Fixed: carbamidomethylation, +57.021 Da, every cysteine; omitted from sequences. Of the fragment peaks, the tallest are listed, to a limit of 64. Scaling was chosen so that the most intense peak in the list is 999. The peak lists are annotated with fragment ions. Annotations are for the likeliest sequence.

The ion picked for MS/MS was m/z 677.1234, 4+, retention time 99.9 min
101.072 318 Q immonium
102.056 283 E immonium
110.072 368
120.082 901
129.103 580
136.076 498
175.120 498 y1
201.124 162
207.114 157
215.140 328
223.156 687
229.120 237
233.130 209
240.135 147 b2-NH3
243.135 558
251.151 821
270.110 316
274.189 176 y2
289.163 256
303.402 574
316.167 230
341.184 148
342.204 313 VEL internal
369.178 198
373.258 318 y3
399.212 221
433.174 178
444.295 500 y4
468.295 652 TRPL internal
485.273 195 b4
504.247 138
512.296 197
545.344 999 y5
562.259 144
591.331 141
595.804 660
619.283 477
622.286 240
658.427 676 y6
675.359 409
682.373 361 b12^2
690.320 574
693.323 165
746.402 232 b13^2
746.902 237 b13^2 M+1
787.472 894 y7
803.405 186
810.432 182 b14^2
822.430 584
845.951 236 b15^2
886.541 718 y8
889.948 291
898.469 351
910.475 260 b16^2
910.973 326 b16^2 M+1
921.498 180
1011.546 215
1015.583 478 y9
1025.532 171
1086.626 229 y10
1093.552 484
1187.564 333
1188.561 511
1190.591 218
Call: KQVEPETRPLGQQQAEVELTAVVR, probability 99%
Modifications: none
Molecular formula: C116H197N35O39
Backbone bonds with an ion: 13 of 23
Precursor neutral mass: 2704.464 Da
Residues the ladder does not order: K1-E4, P5-Q12

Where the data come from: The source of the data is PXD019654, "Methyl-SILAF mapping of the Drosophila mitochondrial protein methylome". This one is from Drosophila melanogaster. The peptides result from digestion with trypsin. MS/MS fragmentation: HCD.